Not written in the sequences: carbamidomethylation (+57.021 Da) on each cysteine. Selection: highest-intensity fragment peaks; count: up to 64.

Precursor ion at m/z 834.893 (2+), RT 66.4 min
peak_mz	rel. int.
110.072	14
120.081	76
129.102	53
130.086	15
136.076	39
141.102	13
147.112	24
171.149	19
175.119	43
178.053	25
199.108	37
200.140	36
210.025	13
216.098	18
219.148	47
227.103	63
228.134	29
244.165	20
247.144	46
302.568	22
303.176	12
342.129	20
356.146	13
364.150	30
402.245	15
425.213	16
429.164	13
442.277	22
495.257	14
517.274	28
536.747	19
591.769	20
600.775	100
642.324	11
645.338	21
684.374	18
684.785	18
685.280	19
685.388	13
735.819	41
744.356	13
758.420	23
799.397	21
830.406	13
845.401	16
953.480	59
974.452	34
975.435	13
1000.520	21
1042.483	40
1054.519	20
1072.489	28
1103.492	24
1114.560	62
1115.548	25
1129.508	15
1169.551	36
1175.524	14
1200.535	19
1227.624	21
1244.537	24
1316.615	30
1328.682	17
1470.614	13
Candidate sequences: {"VVPEDSPDSTFGQYK": 0.99}
Modified residues: none; Theoretical neutral mass: 1667.7679 Da; Bonds covered: 8 of 14; Protein: Glucosamine/galactosamine-6-phosphate isomerase domain-containing protein (GEV33_009957, A0A8J6HEC5); Residues: 236-250; Organism: Tenebrio molitor; Observed mass: 1667.771 Da; Order not fixed by the main ion series: P3-E4, P7-D8, S9-T10, G12-Y14
Fragment annotation:
F immonium	120.081
y(1)-H2O	129.102
y(1)-NH3	130.086
Y immonium	136.076
y(1)	147.112
a(2)	171.149
int(PED)	342.129
int(PEDS)	429.164
y(4)	495.257
y(5)	642.324
y(13)^2	735.819
y(7)	830.406
y(9)	1042.483
y(10)	1129.508
y(11)	1244.537
y(13)	1470.614

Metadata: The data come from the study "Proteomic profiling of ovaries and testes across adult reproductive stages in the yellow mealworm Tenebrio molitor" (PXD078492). The sample originates from Tenebrio molitor. The sample: material: ovary; time: 1 days post-eclosion. Digestion was done with trypsin. Tandem mass spectra were obtained on Q Exactive HF by means of HCD fragmentation.